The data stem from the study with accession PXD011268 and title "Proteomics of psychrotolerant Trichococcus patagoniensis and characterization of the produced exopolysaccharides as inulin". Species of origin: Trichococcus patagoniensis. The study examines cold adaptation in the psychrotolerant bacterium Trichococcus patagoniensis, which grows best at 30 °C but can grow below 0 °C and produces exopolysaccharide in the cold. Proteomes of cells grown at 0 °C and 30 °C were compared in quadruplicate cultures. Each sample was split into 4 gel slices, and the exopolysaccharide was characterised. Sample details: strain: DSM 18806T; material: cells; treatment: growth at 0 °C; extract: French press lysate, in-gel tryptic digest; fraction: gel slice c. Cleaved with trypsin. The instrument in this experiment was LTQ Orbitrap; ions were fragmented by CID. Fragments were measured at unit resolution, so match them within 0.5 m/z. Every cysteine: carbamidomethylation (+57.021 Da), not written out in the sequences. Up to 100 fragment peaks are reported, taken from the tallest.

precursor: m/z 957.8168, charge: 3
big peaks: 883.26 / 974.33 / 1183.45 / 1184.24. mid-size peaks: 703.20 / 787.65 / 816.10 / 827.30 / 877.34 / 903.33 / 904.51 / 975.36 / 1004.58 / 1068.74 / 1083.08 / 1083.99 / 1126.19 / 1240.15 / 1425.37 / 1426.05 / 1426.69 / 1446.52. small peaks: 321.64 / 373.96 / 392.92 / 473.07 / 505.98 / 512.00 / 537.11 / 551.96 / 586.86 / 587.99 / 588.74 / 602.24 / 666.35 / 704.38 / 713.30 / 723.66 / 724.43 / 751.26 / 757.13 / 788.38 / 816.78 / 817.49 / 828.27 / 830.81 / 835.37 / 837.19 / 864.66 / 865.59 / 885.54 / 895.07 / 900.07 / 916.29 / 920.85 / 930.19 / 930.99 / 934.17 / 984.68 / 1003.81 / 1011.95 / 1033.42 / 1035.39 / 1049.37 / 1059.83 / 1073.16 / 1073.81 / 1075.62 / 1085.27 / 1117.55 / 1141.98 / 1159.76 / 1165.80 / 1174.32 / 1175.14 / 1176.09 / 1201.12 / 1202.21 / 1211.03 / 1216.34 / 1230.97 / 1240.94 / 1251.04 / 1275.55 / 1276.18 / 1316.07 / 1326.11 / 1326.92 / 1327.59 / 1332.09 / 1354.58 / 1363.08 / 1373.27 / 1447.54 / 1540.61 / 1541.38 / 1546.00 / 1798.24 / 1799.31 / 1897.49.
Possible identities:
* [Gln->pyro-Glu]-QLPALDDEFAKDVDEEVASLDELKAK: high
Formula: C126H199N29O47
Theoretical neutral mass: 2870.4073 Da
Explained intensity: 55%
Bond coverage: 20 of 25
Source protein: Trigger factor (tig, A0A2T5ILQ5)
Location: 245-270
Protein's organism: Trichococcus patagoniensis
Precursor neutral mass: 2870.429 Da
Interpreted peaks: 703.20 [y6], 816.10 [y7], 903.33 [y8], 974.33 [y9], 1073.16 [y10], 1446.52 [y13], 723.66 [y13^2], 830.81 [y15^2], 930.19 [y17^2], 1003.81 [y18^2], 1068.74 [y19^2], 1126.19 [y20^2], 1183.45 [y21^2], 1240.15 [y22^2], 1275.55 [y23^2], 883.26 [y24^3], 392.92 [b4], 505.98 [b5], 1083.08 [b10], 1425.37 [b13], 713.30 [b13^2], 1540.61 [b14], 835.37 [b15^2], 900.07 [b16^2], 984.68 [b18^2], 1327.59 [b24^2], 1363.08 [b25^2], 827.30 [y22^3 or b15-17^2], 1059.83 [y19-17^2 or y19-18^2], 704.38 [y6 isotope], 904.51 [y8 isotope], 975.36 [y9 isotope], 1447.54 [y13 isotope]